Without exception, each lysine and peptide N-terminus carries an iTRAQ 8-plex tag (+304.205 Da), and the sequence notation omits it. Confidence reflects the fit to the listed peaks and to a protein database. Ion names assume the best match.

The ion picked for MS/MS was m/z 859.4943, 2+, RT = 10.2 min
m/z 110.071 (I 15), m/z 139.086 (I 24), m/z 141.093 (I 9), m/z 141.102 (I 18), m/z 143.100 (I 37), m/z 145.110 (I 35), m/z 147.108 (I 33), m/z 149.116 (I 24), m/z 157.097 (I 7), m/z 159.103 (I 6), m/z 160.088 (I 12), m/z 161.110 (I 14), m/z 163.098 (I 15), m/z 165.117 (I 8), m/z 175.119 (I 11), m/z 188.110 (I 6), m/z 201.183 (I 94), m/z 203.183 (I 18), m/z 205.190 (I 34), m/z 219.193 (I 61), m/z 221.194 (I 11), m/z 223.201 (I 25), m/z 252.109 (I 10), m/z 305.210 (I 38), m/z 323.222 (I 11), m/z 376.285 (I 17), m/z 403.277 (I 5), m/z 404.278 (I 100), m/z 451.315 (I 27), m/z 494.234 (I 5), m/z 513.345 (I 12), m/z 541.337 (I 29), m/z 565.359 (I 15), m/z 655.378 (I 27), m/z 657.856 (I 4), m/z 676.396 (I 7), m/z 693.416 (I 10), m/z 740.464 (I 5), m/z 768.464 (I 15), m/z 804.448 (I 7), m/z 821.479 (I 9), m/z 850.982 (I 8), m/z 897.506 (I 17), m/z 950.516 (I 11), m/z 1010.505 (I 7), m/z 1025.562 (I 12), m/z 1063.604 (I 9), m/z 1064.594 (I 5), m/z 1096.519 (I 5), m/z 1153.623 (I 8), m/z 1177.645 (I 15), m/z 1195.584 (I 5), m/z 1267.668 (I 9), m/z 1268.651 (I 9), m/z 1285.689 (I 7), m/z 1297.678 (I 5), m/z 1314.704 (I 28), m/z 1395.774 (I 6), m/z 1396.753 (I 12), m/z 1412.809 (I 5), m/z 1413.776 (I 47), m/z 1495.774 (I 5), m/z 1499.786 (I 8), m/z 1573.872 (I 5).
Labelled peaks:
m/z 110.071: imm(H)
m/z 305.210: cleaved tag
m/z 376.285: a(1)
m/z 404.278: b(1)
m/z 451.315: y(1)
m/z 494.234: int HNLE
m/z 513.345: a(2)
m/z 541.337: b(2)
m/z 565.359: y(2)
m/z 655.378: b(3)
m/z 657.856: y(8)++
m/z 676.396: y(3)-NH3
m/z 693.416: y(3)
m/z 740.464: a(4)
m/z 768.464: b(4)
m/z 804.448: y(4)-NH3
m/z 821.479: y(4)
m/z 850.982: precursor-NH3++
m/z 897.506: b(5)
m/z 950.516: y(5)
m/z 1025.562: b(6)
m/z 1063.604: y(6)
m/z 1153.623: b(7)
m/z 1177.645: y(7)
m/z 1267.668: b(8)
m/z 1297.678: y(8)-NH3
m/z 1314.704: y(8)
Matches:
1. VHNLEQQNK [high]
Molecular formula: C60[13C]14H124N22[15N]2O22
Error: +0.5 ppm
Share of listed intensity explained: 41%
Bond coverage: 8 of 8
Species: Acanthochromis polyacanthus

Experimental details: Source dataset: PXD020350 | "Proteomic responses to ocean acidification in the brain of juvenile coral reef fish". The sample derives from Acanthochromis polyacanthus. The sample: material: whole brain; time: juvenile, 5 weeks old; extract: protein, tryptic peptides, SCX fractionated; mixed channels: control and elevated CO2 (short-term, long-term, inter-generational) for sensitive and tolerant parental phenotypes. Protease for the digest: trypsin. Analysis was carried out on Q Exactive HF.